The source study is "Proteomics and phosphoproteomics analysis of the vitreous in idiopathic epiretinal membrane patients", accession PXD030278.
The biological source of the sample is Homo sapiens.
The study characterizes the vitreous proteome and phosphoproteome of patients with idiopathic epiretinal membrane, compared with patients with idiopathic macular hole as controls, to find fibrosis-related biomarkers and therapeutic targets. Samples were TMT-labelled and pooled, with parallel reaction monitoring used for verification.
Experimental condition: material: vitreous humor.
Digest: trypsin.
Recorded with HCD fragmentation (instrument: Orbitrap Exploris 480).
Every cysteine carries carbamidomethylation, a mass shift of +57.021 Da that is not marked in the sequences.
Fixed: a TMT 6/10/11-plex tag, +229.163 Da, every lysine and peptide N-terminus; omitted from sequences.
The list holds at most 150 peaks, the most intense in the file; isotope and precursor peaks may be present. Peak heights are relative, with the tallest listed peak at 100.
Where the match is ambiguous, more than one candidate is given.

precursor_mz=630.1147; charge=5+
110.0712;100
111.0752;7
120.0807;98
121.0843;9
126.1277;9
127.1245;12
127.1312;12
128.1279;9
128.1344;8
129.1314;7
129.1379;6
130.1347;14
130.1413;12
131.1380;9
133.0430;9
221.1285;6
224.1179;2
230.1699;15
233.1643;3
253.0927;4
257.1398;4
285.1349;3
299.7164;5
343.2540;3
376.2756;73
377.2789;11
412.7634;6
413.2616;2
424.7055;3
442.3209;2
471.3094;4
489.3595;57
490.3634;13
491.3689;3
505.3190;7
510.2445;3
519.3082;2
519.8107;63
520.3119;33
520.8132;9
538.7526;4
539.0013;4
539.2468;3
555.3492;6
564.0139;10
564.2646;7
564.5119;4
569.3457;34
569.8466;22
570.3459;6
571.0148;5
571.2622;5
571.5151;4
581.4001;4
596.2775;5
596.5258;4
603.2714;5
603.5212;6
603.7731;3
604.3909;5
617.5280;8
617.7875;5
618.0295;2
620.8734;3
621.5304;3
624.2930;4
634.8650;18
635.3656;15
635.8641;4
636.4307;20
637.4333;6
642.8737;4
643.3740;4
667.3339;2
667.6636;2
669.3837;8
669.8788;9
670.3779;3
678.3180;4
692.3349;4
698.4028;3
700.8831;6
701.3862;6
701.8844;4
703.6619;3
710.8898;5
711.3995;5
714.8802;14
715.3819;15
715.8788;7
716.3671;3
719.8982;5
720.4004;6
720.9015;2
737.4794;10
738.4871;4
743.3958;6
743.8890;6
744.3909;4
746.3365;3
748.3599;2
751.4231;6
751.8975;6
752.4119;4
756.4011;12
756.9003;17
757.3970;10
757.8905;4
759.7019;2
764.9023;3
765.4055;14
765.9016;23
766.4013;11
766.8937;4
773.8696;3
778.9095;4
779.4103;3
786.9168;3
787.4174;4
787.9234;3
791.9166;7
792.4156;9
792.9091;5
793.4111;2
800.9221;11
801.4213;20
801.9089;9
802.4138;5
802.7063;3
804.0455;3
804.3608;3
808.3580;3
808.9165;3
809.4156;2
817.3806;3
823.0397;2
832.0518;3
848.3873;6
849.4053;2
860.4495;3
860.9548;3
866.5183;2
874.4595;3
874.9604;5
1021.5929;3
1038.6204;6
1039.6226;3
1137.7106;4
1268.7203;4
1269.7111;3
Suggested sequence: LVRPEVDVMCTAFHDNEETFLK + a potassium ion in place of a proton (+37.956 Da) (site open) [90%]
Source protein: Albumin (ALB, P02768) | Measured neutral mass: 3145.537 Da
Peak assignments: y(1) 376.2756 | y(2) 489.3595 | y(3) 636.4307 | y(4) 737.4794 | y(5) 866.5183 | y(10)++ 773.8696 | b(1) 343.2540 | b(2) 442.3209 | b(3)++ 299.7164 | b(5)++ 412.7634 | b(7) 1038.6204 | b(7)++ 519.8107 | b(8)++ 569.3457 | b(9) 1268.7203 | b(9)++ 634.8650 | b(10)++ 714.8802 | b(11)++ 765.4055 | b(12)++ 800.9221 | b(13)++ 874.4595 | b(3)-NH3 581.4001 | b(7)-NH3 1021.5929 | b(11)-H2O++ 756.4011 | b(11)-NH3++ 756.9003 | b(12)-H2O++ 791.9166 | b(12)-NH3++ 792.4156 | int FH-CO 257.1398 | int FH 285.1349 | Imm-H 110.0712 | Imm-F 120.0807 | Imm-C(cam) 133.0430 | intact tag 230.1699 | tag reporter 126.1277 | tag reporter 127.1245 | tag reporter 127.1312 | tag reporter 128.1279 | tag reporter 128.1344 | tag reporter 129.1314 | tag reporter 129.1379 | tag reporter 130.1347 | tag reporter 130.1413 | tag reporter 131.1380 | Imm-H isotope 111.0752 | Imm-F isotope 121.0843 | y(1) isotope 377.2789 | b(5)++ isotope 413.2616 | y(2) isotope 490.3634 | y(2) 2nd isotope 491.3689 | b(7)++ isotope 520.3119 | b(7)++ 2nd isotope 520.8132 | b(8)++ isotope 569.8466 | b(8)++ 2nd isotope 570.3459 | b(9)++ isotope 635.3656 | b(9)++ 2nd isotope 635.8641 | y(3) isotope 637.4333 | b(10)++ isotope 715.3819 | b(10)++ 2nd isotope 715.8788 | y(4) isotope 738.4871 | b(11)-NH3++ isotope 757.3970 | b(11)++ isotope 765.9016 | b(11)++ 2nd isotope 766.4013 | b(12)++ isotope 801.4213 | b(13)++ isotope 874.9604 | b(7) isotope 1039.6226